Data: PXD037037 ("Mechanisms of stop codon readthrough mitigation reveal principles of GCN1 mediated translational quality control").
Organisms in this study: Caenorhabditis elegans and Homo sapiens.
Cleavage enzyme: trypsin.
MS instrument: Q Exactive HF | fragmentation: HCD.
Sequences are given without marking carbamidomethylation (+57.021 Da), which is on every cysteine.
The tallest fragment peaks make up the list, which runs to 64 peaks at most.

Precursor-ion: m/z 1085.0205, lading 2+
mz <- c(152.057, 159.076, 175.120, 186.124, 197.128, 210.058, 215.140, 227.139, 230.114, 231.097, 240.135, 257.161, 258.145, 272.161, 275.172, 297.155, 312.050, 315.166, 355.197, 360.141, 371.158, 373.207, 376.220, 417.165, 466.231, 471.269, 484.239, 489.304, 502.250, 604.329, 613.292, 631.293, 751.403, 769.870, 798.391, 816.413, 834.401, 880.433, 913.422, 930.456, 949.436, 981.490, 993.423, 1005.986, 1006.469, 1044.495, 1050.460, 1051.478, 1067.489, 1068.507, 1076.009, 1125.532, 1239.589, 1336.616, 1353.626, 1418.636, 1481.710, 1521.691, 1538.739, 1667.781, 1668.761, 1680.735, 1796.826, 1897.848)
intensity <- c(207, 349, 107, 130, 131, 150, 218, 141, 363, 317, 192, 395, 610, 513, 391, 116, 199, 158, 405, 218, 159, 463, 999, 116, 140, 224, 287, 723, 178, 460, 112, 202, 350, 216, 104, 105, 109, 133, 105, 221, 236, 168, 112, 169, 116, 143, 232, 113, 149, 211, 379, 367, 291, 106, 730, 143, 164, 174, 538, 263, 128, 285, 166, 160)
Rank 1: SALTEEGKNNGSTEFDLTQK [99%]
Theoretical neutral mass: 2168.0233 Da
Mass error: +1.4 ppm
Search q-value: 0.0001
Protein match: Large ribosomal subunit protein uL3 (rpl-3, P50880)
Protein positions: 290-309
Taxon: Caenorhabditis elegans
Stretches of unproven order: S1-A2, Q19-K20
Interpreted peaks: 159.076 b2; 186.124 internal GK; 197.128 internal LT-18; 215.140 internal LT; 230.114 internal TQ; 231.097 internal TE; 257.161 y2-18; 258.145 y2-17; 272.161 b3; 275.172 y2; 297.155 internal EGK-18; 315.166 internal EGK; 355.197 b4-18; 360.141 internal TEE; 373.207 b4; 376.220 y3; 417.165 internal TEEG; 484.239 b5-18; 489.304 y4; 502.250 b5; 604.329 y5; 613.292 b6-18; 631.293 b6; 751.403 y6; 769.870 y14^2; 798.391 b8-18; 816.413 b8; 834.401 y15^2; 880.433 y7; 913.422 b9-17; 930.456 b9; 949.436 y17^2; 981.490 y8; 1005.986 y18^2; 1044.495 b10; 1051.478 y9-17; 1068.507 y9; 1076.009 prec-18^2; 1125.532 y10; 1239.589 y11; 1336.616 y12-17; 1353.626 y12; 1418.636 b14; 1481.710 y13; 1521.691 y14-17; 1538.739 y14; 1667.781 y15; 1680.735 b16; 1796.826 y16; 1897.848 y17